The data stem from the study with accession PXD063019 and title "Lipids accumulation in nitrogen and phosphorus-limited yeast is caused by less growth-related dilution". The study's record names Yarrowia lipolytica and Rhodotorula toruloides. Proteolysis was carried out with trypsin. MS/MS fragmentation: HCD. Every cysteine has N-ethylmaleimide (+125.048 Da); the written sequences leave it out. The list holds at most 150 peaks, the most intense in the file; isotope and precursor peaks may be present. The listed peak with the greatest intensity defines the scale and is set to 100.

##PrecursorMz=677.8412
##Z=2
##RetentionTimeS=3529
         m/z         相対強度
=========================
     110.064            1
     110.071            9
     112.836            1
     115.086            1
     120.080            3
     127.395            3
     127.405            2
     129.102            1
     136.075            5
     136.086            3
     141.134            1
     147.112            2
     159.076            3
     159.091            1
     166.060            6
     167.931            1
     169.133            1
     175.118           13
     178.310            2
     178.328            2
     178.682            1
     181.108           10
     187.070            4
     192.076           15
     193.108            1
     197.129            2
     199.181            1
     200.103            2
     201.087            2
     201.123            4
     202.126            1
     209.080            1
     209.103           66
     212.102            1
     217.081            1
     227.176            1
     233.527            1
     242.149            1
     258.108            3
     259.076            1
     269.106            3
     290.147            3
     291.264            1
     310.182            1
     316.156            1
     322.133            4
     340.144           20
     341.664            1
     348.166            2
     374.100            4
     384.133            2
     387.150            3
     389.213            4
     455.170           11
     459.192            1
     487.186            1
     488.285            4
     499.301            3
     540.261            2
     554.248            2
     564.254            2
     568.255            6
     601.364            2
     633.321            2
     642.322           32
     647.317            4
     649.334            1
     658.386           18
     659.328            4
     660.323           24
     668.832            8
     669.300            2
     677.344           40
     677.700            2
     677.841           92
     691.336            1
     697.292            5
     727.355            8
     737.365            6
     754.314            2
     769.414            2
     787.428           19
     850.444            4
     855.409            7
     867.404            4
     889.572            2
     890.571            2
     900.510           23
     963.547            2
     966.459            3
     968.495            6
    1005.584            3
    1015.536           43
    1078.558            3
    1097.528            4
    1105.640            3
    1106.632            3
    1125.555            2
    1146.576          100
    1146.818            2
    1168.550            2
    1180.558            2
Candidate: AHMDLEGLVVDR (99%)
PTMs: none; Elemental formula: C57H95N17O19S; Calculated monoisotopic mass: 1353.6711 Da; Mass error: -2.4 ppm; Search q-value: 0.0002; Precursor neutral mass: 1353.668 Da
Annotation:
175.118: y1
290.147: y2
389.213: y3
488.285: y4
601.364: y5
658.386: y6
787.428: y7
900.510: y8
1015.536: y9
1146.576: y10
642.322: y11(2+)
209.103: b2
340.144: b3
455.170: b4
568.255: b5
697.292: b6
754.314: b7
867.404: b8
966.459: b9
1180.558: b11
769.414: y7-H2O
633.321: y11-H2O(2+)
322.133: b3-H2O
181.108: a2
540.261: a5
669.300: a6
668.832: p-H2O(2+)
677.841: p(2+)
159.076: int. EG-CO
187.070: int. EG
269.106: int. HM
384.133: int. HMD
110.071: imm. H